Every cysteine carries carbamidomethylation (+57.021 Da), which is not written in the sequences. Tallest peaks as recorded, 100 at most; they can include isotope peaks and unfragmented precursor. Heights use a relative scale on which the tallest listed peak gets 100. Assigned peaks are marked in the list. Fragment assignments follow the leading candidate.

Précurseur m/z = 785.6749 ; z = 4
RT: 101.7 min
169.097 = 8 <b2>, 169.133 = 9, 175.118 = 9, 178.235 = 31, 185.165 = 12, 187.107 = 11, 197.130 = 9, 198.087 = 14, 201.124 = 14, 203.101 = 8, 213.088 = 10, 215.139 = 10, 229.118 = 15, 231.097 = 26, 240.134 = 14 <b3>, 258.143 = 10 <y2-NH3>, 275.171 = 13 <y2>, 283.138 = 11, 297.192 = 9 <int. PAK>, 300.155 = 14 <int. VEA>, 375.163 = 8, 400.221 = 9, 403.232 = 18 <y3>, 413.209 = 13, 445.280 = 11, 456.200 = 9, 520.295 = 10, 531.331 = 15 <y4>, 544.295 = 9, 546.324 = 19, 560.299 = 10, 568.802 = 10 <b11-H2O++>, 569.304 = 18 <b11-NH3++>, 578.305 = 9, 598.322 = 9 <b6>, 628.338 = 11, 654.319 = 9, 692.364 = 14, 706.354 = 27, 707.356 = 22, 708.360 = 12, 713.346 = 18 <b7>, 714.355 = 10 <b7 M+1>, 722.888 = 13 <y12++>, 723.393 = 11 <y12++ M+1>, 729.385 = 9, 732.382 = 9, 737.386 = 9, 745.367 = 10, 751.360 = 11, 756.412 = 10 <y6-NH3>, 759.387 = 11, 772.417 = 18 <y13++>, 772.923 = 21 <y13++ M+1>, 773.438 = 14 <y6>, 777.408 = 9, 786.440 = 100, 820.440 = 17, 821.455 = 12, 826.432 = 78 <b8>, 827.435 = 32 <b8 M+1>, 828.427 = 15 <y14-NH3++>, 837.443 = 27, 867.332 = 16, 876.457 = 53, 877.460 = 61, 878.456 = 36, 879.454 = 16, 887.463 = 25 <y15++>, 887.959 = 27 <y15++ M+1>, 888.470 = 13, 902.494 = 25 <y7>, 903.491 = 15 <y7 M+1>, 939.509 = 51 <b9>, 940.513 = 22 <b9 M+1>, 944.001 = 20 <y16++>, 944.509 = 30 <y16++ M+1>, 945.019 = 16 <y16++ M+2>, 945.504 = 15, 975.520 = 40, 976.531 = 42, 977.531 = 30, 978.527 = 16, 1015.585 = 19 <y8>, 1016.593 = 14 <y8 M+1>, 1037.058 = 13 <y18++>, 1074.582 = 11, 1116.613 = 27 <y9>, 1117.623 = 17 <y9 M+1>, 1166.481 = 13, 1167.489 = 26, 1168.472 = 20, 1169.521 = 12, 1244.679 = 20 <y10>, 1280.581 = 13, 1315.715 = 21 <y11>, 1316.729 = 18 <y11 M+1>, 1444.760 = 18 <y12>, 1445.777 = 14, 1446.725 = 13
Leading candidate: APAKTEDLIQSVLTEVEAQTIEELKQQK - 99%
Elemental formula: C136H231N35O49 | Mass error: +1.4 ppm | Share of listed intensity explained: 42% | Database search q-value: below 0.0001 | Residues the ladder does not order: A1-P2, K4-E6, S11-V12, T14-E15, E23-L24, Q27-K28

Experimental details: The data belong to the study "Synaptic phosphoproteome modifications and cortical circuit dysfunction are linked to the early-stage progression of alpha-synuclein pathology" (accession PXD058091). The sample comes from Mus musculus. Cortex homogenized in ammonium bicarbonate with inhibitors, acetone precipitated, reduced/alkylated (iodoethanol), barocycler trypsin digestion, C18 desalting, PolyMAC phosphopeptide enrichment; nanoLC C18 160-min gradient, Orbitrap Fusion Lumos DDA HCD. Recorded for this sample: strain: C57; material: sensorimotor cortex homogenate; treatment: alpha-synuclein preformed fibrils; time: 3 months post-injection; extract: phosphopeptide enrichment (PolyMAC). Proteins were digested with trypsin. Acquisition: HCD on Orbitrap Fusion Lumos.